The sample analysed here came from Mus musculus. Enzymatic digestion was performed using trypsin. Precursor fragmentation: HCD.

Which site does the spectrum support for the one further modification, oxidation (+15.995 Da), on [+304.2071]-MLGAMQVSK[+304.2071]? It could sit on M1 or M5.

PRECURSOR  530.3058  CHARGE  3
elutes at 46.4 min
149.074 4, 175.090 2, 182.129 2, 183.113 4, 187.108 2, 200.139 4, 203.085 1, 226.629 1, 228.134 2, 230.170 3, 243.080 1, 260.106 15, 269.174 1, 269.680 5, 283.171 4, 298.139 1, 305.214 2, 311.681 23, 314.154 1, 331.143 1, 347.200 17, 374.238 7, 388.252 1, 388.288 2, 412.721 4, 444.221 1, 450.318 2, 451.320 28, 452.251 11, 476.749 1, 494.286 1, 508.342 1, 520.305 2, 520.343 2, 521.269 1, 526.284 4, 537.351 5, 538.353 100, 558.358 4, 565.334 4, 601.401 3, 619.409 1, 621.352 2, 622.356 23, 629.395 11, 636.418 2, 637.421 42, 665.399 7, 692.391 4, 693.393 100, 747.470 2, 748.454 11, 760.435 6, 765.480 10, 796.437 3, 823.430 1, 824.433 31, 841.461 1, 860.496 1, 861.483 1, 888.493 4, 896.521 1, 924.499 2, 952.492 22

The evidence from b1 at 452.251, b3 at 622.356 and b4 at 693.393 fits M1 and not M5. So it is M1: [+304.2071]-M[+15.9949]LGAMQVSK[+304.2071].

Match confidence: 99%
Ions assigned: {"y1": 451.32, "y2": 538.35, "y2(2+)": 269.68, "y3": 637.42, "y4": 765.48, "y5": 896.52, "b1": 452.25, "b2": 565.33, "b3": 622.36, "b4": 693.39, "b5": 824.43, "b6": 952.49, "y2-18": 520.34, "y3-18": 619.41, "y4-18": 747.47, "y4-17": 748.45, "y4-18(2+)": 374.24, "b3-64": 558.36, "b4-64": 629.40, "b5-64": 760.44, "b6-64": 888.49, "a4": 665.40, "a5": 796.44, "a6": 924.50, "int. AM-28": 175.09, "int. VS": 187.11, "int. QV-28": 200.14, "int. AM": 203.09, "int. QV": 228.13, "int. MQ": 260.11, "int. AMQ": 331.14, "cleaved tag": 305.21}